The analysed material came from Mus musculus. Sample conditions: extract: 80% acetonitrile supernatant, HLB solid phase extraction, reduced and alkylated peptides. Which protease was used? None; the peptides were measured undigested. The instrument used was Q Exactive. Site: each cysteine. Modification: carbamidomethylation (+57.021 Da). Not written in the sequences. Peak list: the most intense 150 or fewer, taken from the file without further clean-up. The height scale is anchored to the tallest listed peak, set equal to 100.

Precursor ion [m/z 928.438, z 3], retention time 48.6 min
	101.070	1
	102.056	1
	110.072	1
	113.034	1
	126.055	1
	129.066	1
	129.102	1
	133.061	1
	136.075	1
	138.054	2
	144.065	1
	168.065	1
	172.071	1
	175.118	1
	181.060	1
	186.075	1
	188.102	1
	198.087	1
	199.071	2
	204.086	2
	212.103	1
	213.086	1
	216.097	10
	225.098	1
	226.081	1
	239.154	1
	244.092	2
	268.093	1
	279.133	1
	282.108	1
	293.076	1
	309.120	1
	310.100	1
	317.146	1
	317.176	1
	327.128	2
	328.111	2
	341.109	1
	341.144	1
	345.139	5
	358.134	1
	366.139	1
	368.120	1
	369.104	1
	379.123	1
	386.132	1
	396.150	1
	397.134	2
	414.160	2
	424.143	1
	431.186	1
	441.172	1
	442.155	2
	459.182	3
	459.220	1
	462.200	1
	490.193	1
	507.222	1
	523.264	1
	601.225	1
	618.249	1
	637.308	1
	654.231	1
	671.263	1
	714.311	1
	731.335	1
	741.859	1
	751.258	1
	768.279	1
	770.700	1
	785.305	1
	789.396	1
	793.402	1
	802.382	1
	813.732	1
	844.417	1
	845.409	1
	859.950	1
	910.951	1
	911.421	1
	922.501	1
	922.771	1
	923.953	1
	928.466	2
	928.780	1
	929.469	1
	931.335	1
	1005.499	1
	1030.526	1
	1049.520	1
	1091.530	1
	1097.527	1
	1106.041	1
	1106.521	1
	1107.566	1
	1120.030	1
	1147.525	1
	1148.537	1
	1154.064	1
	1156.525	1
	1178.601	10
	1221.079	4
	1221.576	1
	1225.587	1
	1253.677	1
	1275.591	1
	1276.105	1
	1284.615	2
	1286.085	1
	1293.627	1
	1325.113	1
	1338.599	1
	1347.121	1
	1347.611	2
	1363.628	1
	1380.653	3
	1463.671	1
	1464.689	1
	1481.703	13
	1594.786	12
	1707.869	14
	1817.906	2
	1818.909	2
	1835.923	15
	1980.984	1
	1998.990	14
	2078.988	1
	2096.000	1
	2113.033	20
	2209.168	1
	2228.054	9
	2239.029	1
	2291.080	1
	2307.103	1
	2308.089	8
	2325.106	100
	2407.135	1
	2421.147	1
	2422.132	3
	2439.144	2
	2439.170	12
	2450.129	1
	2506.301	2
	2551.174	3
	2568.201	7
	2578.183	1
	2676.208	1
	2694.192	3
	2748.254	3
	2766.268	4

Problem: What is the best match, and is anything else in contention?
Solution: TNENPDNYQLITSDASNIRNSNFR
Estimated confidence: 99%

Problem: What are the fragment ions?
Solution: 2325.106 (y20); 2113.033 (y18); 1835.923 (y16); 1998.990 (y17); 1707.869 (y15); 1481.703 (y13); 2439.170 (y21); 1594.786 (y14); 1178.601 (y10); 216.097 (b2); 2228.054 (y19); 2308.089 (y20-NH3); 2568.201 (y22); 345.139 (b3); 459.182 (b4); 2422.132 (y21-NH3); 2551.174 (y22-NH3); 1380.653 (y12); 244.092 (internal NE); 1818.909 (y16-NH3); 442.155 (b4-NH3); 328.111 (b3-NH3); 327.128 (b3-H2O); 199.071 (b2-NH3); 1817.906 (y16-H2O); 2307.103 (y20-H2O); 2096.000 (y18-NH3); 341.144 (internal ENP); 226.081 (internal NE-H2O); 1464.689 (y13-NH3); 358.134 (internal NEN); 1293.627 (y11); 618.249 (internal PDNYQ); 731.335 (internal PDNYQL); 198.087 (b2-H2O); 1154.064 (y20-H2O(2+)); 175.118 (y1); 188.102 (a2); 136.075 (imm Y); 441.172 (b4-H2O); 102.056 (imm E); 2421.147 (y21-H2O); 431.186 (a4); 768.279 (b7-NH3); 1980.984 (y17-H2O); 931.335 (b8-NH3); 213.086 (internal PD); 637.308 (y5); 490.193 (internal PDNY); 654.231 (b6-NH3); 1107.566 (y9); 317.146 (a3); 212.103 (internal NP); 1363.628 (y12-NH3); 671.263 (b6); 101.070 (imm Q); 793.402 (y6); 523.264 (y4); 785.305 (b7)

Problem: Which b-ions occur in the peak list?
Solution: b2, b3, b4, b6 and b7.

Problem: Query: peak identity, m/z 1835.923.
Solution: m/z 1835.923 corresponds to y16, i.e. the last 16 residues (QLITSDASNIRNSNFR), charge 1+.

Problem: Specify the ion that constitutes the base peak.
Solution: The peak at m/z 2325.106 is the ion y20, which here means the last 20 residues (PDNYQLITSDASNIRNSNFR), charge 1+.

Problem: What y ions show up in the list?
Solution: y1, y4, y5, y6, y9, y10, y11, y12, y13, y14, y15, y16, y17, y18, y19, y20, y21 and y22.